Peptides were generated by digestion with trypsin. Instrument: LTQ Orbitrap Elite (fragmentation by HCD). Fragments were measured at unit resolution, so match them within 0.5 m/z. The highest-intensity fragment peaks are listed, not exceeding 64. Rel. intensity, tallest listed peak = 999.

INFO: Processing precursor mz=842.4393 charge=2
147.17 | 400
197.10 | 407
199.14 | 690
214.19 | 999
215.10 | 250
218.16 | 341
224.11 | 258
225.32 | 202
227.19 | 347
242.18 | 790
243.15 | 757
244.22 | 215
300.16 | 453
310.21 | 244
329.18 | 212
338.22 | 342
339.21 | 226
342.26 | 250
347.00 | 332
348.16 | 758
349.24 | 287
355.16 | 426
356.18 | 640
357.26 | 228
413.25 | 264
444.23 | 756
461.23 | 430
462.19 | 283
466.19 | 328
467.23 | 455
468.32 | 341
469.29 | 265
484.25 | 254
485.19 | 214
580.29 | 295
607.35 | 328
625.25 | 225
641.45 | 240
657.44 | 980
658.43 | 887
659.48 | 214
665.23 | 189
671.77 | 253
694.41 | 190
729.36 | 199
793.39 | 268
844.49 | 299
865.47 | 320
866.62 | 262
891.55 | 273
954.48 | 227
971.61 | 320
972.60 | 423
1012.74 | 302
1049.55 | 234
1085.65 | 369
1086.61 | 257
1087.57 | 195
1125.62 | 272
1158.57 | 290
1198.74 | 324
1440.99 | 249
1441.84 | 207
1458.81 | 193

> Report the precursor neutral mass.
Neutral mass: 1682.864 Da; formula: (m/z − 1.00728) × 2.

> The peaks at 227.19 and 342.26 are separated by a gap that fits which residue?
Difference 115.07, in line with aspartate (D) (residue mass 115.03).

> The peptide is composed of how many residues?
Length: 14 residues.

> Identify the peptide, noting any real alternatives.
LIDALDLHWYPEAK
Certainty: confident
Other candidates: none

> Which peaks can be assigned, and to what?
444.23 (y4) | 199.14 (a2) | 147.17 (y1) | 227.19 (b2) | 218.16 (y2) | 466.19 (y7++) | 607.35 (y5) | 1158.57 (y9) | 891.55 (b8) | 793.39 (y6) | 413.25 (b4) | 671.77 (y11++) | 342.26 (b3) | 641.45 (b6) | 1049.55 (a9) | 329.18 (y3-H2O) | 729.36 (y12++)

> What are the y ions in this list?
y1, y2, y4, y5, y6, y7, y9, y11 and y12.